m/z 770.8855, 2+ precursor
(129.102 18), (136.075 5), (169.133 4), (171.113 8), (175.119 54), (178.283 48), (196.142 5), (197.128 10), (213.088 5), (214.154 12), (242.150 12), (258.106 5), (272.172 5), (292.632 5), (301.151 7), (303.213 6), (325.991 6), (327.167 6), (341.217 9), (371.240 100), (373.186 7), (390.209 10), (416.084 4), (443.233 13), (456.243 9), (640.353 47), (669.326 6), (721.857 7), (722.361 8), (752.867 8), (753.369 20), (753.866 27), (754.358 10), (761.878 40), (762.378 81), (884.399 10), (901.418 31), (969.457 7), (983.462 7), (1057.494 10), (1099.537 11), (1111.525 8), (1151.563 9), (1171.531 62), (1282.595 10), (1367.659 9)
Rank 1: QLMQERDHLSQR
Certainty: 0.99
Modified residues: none | Molecular formula: C62H105N23O21S | Precursor error: -0.8 ppm | Backbone bonds with an ion: 6 of 11 | Protein: FYVE and coiled-coil domain-containing protein 1 (Fyco1, Q8VDC1) | Location: 529-540 | Protein's organism: Mus musculus | Measured neutral mass: 1539.756 Da
What each peak is:
(129.102 18) <none>, (136.075 5) <none>, (169.133 4) <none>, (171.113 8) <none>, (175.119 54) <y1>, (178.283 48) <none>, (196.142 5) <none>, (197.128 10) <none>, (213.088 5) <none>, (214.154 12) <a2>, (242.150 12) <b2>, (258.106 5) <int. QE>, (272.172 5) <none>, (292.632 5) <none>, (301.151 7) <none>, (303.213 6) <none>, (325.991 6) <none>, (327.167 6) <none>, (341.217 9) <none>, (371.240 100) <none>, (373.186 7) <b3>, (390.209 10) <y3>, (416.084 4) <none>, (443.233 13) <none>, (456.243 9) <y7++>, (640.353 47) <y5>, (669.326 6) <none>, (721.857 7) <none>, (722.361 8) <none>, (752.867 8) <none>, (753.369 20) <none>, (753.866 27) <none>, (754.358 10) <none>, (761.878 40) <precursor-H2O++>, (762.378 81) <precursor-NH3++>, (884.399 10) <b7-NH3>, (901.418 31) <b7>, (969.457 7) <none>, (983.462 7) <none>, (1057.494 10) <none>, (1099.537 11) <none>, (1111.525 8) <none>, (1151.563 9) <b9>, (1171.531 62) <none>, (1282.595 10) <y10-NH3>, (1367.659 9) <none>

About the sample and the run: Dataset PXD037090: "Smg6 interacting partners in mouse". This one is from Mus musculus. Sample details: material: chromatoid body from testis; genotype: control (Smg6 floxed, Ngn3-Cre negative); extract: DDX4 immunoprecipitation (chromatoid body isolation). Protein digestion was performed with trypsin. These are HCD spectra acquired on LTQ Orbitrap Elite.